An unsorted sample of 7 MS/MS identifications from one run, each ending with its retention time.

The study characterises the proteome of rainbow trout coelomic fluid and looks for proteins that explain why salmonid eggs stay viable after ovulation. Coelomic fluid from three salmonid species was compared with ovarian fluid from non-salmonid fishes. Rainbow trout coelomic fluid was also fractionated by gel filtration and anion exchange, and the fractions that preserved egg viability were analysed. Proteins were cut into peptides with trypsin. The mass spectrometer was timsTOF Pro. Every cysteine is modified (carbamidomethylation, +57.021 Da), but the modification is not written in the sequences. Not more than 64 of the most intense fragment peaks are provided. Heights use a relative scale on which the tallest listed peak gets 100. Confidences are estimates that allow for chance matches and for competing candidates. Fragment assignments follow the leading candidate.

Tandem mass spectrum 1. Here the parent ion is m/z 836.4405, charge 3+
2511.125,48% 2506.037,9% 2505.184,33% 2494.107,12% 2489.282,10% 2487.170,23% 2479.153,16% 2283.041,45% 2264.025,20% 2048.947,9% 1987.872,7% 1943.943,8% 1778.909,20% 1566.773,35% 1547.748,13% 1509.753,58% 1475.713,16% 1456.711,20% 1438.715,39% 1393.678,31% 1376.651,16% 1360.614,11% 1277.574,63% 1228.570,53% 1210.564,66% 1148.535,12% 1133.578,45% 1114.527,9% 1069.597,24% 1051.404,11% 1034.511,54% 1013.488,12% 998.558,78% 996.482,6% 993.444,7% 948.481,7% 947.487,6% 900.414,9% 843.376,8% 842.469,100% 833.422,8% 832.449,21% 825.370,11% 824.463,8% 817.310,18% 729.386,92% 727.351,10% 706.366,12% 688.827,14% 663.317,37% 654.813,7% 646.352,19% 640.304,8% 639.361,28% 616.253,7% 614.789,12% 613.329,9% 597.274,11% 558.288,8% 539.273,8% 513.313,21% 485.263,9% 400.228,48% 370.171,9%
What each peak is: y4 = 400.228, b5 = 485.263, y5 = 513.313, b6 = 613.329, y7 = 729.386, y8-H2O = 824.463, b8-H2O = 825.370, y8 = 842.469, b8 = 843.376, b9 = 900.414, y10 = 998.558, b10 = 1013.488, y11 = 1069.597, b11 = 1114.527, b12-H2O = 1210.564, b12 = 1228.570, b14 = 1438.715, b15 = 1509.753, b16 = 1566.773, b18 = 1778.909
Candidate: IGNSLQDDGITNPLAGVISEIPAGR (very high)
Apparently also in the isolation window: IIAYYHTDGNEVVSDSVWVDVK, 3+, precursor 837.07. Ions: y5 = 646.352, y7 = 832.449, y9 = 1034.511, y10 = 1133.578, b10 = 1148.535, b11 = 1277.574, b12 = 1376.651, b13 = 1475.713, y18 = 2048.947, y20 = 2283.041
RT (min): 92.4

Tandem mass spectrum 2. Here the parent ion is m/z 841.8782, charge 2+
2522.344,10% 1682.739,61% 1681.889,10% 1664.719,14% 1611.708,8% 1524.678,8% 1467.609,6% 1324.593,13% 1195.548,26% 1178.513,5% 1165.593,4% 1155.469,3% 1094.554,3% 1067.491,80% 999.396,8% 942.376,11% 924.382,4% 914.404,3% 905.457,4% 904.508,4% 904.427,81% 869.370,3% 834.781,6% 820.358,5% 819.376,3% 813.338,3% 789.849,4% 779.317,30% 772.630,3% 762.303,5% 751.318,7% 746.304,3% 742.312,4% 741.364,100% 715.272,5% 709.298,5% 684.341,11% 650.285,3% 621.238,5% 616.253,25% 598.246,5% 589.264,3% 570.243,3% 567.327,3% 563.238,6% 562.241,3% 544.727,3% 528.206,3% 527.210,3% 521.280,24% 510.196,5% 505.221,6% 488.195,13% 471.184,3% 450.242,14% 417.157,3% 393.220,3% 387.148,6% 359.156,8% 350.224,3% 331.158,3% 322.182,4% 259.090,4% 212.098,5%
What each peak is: b3-H2O = 212.098, internal EE = 259.090, y2 = 322.182, a4 = 331.158, b4 = 359.156, internal EEQ = 387.148, y3 = 393.220, internal SAEE = 417.157, y4 = 450.242, b5 = 488.195, y5 = 521.280, b6-H2O = 598.246, b6 = 616.253, y6 = 684.341, y7 = 741.364, a7 = 751.318, b7 = 779.317, y8 = 904.427, b8-H2O = 924.382, b8 = 942.376, b9 = 999.396, y9 = 1067.491, y10-NH3 = 1178.513, y10 = 1195.548, y11 = 1324.593, y13 = 1524.678, y14 = 1611.708, p = 1682.739
Candidate: ASAEEQYYGYAGAFR (very high)
RT (min): 60.3

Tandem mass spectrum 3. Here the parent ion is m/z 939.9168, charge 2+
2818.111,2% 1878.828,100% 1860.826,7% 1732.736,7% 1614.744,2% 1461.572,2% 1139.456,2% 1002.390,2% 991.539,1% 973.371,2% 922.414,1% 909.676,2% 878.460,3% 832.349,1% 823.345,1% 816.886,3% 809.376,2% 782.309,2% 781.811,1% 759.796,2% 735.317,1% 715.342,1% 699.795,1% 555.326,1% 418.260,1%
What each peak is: y4 = 418.260, y5 = 555.326, b12^2+ = 781.811, b12^2+ M+1 = 782.309, y13^2+ = 816.886, y7 = 878.460, y8 = 991.539, b11 = 1461.572, y13-H2O = 1614.744, b14 = 1732.736, p = 1878.828
Candidate: MDQCESHLHWHTVAK (very high)
RT (min): 19.1

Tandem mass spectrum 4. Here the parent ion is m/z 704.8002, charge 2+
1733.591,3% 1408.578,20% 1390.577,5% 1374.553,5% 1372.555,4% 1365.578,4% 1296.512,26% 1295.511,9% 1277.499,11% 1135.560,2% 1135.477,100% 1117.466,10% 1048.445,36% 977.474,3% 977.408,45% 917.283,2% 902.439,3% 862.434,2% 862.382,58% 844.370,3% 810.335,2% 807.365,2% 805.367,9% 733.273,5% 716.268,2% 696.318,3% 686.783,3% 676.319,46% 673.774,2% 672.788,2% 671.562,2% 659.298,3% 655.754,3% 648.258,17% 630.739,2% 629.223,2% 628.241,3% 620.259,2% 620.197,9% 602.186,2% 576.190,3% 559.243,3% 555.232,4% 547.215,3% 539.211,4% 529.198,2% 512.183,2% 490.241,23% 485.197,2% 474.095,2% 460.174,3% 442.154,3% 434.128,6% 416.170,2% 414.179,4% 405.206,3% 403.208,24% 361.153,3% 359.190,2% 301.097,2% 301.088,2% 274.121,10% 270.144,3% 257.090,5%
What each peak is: b2 = 274.121, b3 = 361.153, y3 = 403.208, b4-H2O = 414.179, internal CSAD = 434.128, y4 = 490.241, b5 = 547.215, y11^2+ = 648.258, y5-NH3 = 659.298, y5 = 676.319, b7 = 733.273, y6 = 805.367, y7-H2O = 844.370, y7 = 862.382, y8 = 977.408, y9 = 1048.445, y10-H2O = 1117.466, y10 = 1135.477, y11-H2O = 1277.499, y11 = 1295.511
Candidate: LCSADGEWSPMR (very high)
RT (min): 42.7

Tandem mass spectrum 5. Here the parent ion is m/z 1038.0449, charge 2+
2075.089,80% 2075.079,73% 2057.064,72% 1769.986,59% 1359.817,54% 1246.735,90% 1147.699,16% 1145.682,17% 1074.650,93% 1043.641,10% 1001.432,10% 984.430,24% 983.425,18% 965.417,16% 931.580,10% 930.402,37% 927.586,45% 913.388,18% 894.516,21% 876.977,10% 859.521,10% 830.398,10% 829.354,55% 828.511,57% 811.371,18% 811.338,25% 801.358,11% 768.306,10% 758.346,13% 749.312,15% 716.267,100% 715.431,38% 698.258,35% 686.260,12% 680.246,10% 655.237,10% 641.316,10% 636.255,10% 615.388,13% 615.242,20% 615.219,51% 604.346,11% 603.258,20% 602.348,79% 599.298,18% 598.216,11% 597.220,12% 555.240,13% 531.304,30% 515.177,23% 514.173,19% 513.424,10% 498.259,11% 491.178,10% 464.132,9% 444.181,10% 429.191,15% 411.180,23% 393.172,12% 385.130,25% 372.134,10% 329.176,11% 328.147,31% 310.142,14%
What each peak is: internal PET = 328.147, y3-H2O = 329.176, b4 = 385.130, b5 = 514.173, y5 = 531.304, b6-H2O = 597.220, y6 = 602.348, b6 = 615.219, b7-H2O = 698.258, y7 = 715.431, b7 = 716.267, a8 = 801.358, b8-H2O = 811.338, y8 = 828.511, b8 = 829.354, y17^2+ = 894.516, y9 = 927.586, b9 = 930.402, b10-H2O = 983.425, b10 = 1001.432, y10 = 1074.650, y11 = 1145.682, y12 = 1246.735, y13 = 1359.817, y17-H2O = 1769.986, p = 2075.079
Candidate: GDDPETTLTAFVLIALAEAK (very high)
RT (min): 102.9

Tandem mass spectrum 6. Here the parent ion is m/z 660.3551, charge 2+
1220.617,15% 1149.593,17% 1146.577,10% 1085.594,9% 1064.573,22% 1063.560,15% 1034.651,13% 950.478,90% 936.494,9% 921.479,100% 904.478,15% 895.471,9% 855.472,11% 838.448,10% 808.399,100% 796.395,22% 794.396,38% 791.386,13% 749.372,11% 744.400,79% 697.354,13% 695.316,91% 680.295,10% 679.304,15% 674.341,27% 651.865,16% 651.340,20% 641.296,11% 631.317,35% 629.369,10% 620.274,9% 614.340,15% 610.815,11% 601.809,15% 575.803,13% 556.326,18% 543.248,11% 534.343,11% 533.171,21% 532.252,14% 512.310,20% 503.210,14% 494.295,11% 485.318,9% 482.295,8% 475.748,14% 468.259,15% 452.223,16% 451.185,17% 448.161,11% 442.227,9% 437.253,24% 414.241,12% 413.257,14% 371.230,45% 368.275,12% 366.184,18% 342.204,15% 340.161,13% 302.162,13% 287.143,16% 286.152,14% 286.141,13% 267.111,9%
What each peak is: b3 = 286.141, internal DLL = 342.204, internal YM(ox)H = 448.161, b5-H2O = 494.295, b5 = 512.310, y4 = 532.252, y10-H2O^2+ = 601.809, y10^2+ = 610.815, y5-CH4SO = 631.317, p-H2O^2+ = 651.340, y5 = 695.316, y6-CH4SO = 744.400, y6-NH3 = 791.386, y6 = 808.399, y7 = 921.479, y9-CH4SO = 1085.594, y9 = 1149.593, y10 = 1220.617
Candidate: VADLLLYM(ox)HTK (very high)
RT (min): 41.7

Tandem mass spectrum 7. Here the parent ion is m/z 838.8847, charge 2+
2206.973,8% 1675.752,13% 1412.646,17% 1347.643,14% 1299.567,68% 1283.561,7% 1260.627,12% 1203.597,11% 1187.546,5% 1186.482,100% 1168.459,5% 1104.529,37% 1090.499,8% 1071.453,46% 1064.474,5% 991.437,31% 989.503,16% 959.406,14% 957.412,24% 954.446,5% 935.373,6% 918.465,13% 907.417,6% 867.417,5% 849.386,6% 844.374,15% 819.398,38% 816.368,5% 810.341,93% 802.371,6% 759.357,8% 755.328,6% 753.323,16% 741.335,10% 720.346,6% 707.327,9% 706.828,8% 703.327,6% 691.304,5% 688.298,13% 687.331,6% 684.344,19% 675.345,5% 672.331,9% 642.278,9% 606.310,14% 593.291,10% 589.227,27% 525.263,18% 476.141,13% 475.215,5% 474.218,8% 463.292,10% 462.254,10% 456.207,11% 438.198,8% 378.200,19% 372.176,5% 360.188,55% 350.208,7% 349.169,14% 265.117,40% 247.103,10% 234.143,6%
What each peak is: y2 = 234.143, b2-H2O = 247.103, b2 = 265.117, y3 = 349.169, a3 = 350.208, b3-H2O = 360.188, b3 = 378.200, y4 = 462.254, y5 = 593.291, b5 = 606.310, b6-NH3 = 703.327, y12^2+ = 706.828, y12^2+ M+1 = 707.327, b6 = 720.346, y6 = 753.323, y7 = 810.341, b7 = 867.417, b8-NH3 = 907.417, y8 = 957.412, y9 = 1071.453, y10-H2O = 1168.459, y10 = 1186.482, y11 = 1299.567, y12 = 1412.646
Candidate: YTIIDNFGCMLDSK (very high)
Apparently also in the isolation window: EVTSGVDAVFFYTNK, 2+, precursor 838.91. Ions: b5 = 474.218, y4 = 525.263, y5 = 672.331, y6 = 819.398, y7 = 918.465, y8 = 989.503, y9 = 1104.529, y10 = 1203.597, y11 = 1260.627, y12 = 1347.643
RT (min): 80.3